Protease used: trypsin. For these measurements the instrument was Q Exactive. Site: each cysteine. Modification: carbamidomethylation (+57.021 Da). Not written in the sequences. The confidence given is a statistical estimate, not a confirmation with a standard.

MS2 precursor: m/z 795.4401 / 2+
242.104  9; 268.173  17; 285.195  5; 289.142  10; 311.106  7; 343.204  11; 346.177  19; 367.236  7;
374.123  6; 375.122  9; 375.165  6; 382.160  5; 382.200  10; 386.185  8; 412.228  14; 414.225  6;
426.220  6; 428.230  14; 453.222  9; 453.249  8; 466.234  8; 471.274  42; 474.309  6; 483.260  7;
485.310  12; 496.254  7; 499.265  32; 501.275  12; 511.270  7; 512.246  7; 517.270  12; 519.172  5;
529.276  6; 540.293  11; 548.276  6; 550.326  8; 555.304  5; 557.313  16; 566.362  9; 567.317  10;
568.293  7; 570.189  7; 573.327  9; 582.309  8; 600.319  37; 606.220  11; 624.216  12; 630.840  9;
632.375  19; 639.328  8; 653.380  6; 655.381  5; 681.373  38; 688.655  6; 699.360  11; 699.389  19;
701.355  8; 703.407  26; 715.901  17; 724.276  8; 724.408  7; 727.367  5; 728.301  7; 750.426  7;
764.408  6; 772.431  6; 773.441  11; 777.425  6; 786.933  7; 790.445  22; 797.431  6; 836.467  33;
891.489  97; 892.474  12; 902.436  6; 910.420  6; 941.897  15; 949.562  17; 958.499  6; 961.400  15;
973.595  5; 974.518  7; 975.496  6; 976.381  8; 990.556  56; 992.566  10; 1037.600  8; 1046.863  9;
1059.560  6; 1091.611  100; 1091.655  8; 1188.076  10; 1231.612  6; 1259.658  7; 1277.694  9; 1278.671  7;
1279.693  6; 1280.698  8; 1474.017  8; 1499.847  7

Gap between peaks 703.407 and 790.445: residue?
gap=87.038; residue=serine (S); residue mass=87.032

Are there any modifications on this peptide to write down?
No, none to report.

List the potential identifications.
1) AAGLWTVTSATGTVVR: almost certain, 99%

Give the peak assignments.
{"y4+": 474.309, "y6+": 632.375, "y7+": 703.407, "y8+": 790.445, "y9+": 891.489, "y10+": 990.556, "y11+": 1091.611, "y12+": 1277.694, "y14++": 724.408, "b5+": 499.265, "b6+": 600.319, "b7+": 699.389, "b10+": 958.499, "b11+": 1059.560, "y8-H2O+": 772.431, "y12-H2O+": 1259.658, "y12-NH3++": 630.840, "b6-H2O+": 582.309, "b7-H2O+": 681.373, "a5+": 471.274, "p-NH3++": 786.933, "internal AGLW": 428.230}

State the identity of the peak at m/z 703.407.
Peak at m/z 703.407, assigned y7+: the last 7 residues (ATGTVVR), charge 1+.

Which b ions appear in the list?
b5, b6, b7, b10 and b11.

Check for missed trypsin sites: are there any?
None.

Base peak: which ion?
m/z 1091.611 is due to y11+, that is, the last 11 residues (TVTSATGTVVR), charge 1+.